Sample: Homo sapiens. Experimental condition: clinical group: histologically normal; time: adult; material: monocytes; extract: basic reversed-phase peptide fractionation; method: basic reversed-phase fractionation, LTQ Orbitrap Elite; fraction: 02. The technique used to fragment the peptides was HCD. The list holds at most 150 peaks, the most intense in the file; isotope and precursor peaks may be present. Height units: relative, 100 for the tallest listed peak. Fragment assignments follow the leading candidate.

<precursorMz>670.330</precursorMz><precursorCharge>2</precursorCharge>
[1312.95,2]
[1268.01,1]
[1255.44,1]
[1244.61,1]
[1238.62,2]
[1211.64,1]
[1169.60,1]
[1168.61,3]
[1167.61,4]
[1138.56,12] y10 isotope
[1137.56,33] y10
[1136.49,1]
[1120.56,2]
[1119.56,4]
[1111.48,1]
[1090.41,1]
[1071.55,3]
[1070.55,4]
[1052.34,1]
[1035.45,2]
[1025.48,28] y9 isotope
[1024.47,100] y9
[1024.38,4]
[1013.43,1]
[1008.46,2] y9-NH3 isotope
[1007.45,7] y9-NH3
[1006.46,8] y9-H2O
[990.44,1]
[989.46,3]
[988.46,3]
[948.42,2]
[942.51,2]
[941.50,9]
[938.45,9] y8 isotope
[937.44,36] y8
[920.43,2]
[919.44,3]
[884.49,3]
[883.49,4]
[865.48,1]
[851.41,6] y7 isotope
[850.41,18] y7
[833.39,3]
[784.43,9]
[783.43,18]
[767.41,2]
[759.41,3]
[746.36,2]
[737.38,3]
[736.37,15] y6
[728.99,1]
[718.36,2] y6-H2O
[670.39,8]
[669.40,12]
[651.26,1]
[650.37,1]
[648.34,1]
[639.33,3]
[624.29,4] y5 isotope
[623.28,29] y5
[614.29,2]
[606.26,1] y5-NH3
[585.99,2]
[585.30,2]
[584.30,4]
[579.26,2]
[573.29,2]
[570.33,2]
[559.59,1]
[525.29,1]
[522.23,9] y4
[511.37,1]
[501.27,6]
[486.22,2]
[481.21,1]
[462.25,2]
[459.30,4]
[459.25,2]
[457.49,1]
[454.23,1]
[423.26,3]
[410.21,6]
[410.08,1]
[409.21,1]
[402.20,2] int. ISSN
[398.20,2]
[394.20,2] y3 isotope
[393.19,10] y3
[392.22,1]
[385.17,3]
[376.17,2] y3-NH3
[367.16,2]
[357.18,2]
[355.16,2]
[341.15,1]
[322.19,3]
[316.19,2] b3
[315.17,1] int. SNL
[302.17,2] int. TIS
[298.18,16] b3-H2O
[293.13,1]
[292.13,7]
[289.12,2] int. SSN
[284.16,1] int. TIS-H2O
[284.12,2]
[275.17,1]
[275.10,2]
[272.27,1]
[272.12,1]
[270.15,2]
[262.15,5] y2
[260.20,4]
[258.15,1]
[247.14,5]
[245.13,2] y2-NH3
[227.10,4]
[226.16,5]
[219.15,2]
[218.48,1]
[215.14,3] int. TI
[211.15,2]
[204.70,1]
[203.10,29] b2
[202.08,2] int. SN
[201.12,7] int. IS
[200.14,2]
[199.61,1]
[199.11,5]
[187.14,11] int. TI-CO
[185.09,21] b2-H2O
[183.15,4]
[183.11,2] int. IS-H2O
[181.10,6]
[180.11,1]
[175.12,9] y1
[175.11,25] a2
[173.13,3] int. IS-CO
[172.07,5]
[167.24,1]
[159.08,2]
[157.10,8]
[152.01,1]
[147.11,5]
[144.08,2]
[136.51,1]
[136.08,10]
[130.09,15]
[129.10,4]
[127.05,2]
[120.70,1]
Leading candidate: TTISSNLTEMSR
Estimated confidence: 99%
Modified residues: none
Molecular formula: C53H94N16O22S
Bonds covered: 10 of 11
Organism: Homo sapiens
Residues whose order the peaks leave open: none